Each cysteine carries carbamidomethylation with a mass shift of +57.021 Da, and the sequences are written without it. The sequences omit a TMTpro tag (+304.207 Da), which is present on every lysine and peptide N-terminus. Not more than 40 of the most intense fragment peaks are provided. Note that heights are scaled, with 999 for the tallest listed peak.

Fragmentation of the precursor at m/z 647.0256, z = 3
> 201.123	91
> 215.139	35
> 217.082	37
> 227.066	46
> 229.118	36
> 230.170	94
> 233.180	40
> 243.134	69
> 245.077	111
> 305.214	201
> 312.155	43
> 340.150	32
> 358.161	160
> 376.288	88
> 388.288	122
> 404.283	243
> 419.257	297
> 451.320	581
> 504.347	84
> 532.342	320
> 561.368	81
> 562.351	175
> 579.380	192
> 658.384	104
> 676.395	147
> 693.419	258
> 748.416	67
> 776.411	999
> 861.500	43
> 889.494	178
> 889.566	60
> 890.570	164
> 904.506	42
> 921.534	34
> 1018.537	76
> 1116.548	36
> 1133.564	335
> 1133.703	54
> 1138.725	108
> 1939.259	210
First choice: NIN(deam)EIEDLNQK
Estimated confidence: very likely, 95%
Not ruled out: none close
Mods: deamidation on N3
Molecular formula: C71[13C]14H141N17[15N]4O29
Monoisotopic mass: 1938.0555 Da
Precursor mass error: -0.3 ppm
Matched intensity: 78%
Cleavages seen: 9 of 10
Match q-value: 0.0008
Protein: Troponin I, cardiac muscle (TNNI3, A0A9F2WJI2)
Peak annotations: internal-IN(deam)-28 201.123; internal-EI-28 215.139; internal-N(deam)E-28 217.082; internal-N(deam)E-18 227.066; internal-IN(deam) 229.118; internal-EI 243.134; internal-N(deam)E 245.077; cleaved tag 305.214; internal-IN(deam)E-18 340.150; internal-IN(deam)E 358.161; b1 419.257; y1 451.320; a2 504.347; b2 532.342; y2-18 561.368; y2-17 562.351; y2 579.380; y3-17 676.395; y3 693.419; a4 748.416; b4 776.411; a5 861.500; b5 889.494; y5-17 904.506; y5 921.534; b6 1018.537; b7-17 1116.548; b7 1133.564

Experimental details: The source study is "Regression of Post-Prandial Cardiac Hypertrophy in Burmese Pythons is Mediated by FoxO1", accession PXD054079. Sample: Python bivittatus. Sample details: material: heart ventricle tissue; mixed: pooled feeding timepoints (TMT multiplex). The proteins had been digested by trypsin. Acquisition was done on Q Exactive HF-X. Fragment m/z values are singly charged equivalents where a charge could be assigned, and as recorded otherwise.